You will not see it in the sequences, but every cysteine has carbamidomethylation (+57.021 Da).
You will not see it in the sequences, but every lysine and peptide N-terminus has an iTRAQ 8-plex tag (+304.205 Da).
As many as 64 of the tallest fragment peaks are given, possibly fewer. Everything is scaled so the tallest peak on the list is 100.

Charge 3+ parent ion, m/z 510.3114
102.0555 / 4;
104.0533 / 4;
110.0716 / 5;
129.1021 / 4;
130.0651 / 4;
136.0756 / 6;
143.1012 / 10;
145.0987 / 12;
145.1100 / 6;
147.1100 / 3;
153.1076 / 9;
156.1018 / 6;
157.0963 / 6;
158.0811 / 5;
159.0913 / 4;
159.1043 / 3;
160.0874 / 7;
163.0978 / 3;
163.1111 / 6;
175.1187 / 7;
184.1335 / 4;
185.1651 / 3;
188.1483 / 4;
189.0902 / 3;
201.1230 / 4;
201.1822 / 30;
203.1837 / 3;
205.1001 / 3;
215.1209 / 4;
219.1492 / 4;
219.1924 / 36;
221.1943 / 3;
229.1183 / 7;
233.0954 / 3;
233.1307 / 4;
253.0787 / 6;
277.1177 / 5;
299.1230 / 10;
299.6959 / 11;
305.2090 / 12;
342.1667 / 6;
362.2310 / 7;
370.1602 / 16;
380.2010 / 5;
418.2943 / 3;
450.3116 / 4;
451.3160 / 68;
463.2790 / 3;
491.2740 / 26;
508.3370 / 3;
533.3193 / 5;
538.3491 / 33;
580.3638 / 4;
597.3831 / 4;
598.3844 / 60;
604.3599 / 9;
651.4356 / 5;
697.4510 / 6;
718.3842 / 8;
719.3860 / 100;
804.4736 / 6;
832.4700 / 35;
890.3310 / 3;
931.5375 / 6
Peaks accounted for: Imm-E at 102.0555, internal-LD-CO at 201.1230, internal-LD at 229.1183, y2^2 at 299.6959, whole tag at 305.2090, b1 at 362.2310, y1 at 451.3160, b2 at 491.2740, y2 at 598.3844, b3 at 604.3599, y3 at 697.4510, b4 at 719.3860, a5 at 804.4736, b5 at 832.4700, b6 at 931.5375
Match: GELDLVFK [very high, 99%]
Mods: only the fixed ones
Theoretical neutral mass: 1527.9122 Da
Error: +0.1 ppm
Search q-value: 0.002
Protein's organism: Penaeus vannamei
Precursor neutral mass: 1527.912 Da

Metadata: The sample was obtained from Penaeus vannamei. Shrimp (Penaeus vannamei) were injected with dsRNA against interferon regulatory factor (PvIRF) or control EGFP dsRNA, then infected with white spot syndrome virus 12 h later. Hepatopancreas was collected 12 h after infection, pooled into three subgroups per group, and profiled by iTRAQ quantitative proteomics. Sample details: material: hepatopancreas; treatment: white spot syndrome virus infection; time: 12 h post infection. The digestion used trypsin. Instrument for these spectra: Q Exactive HF.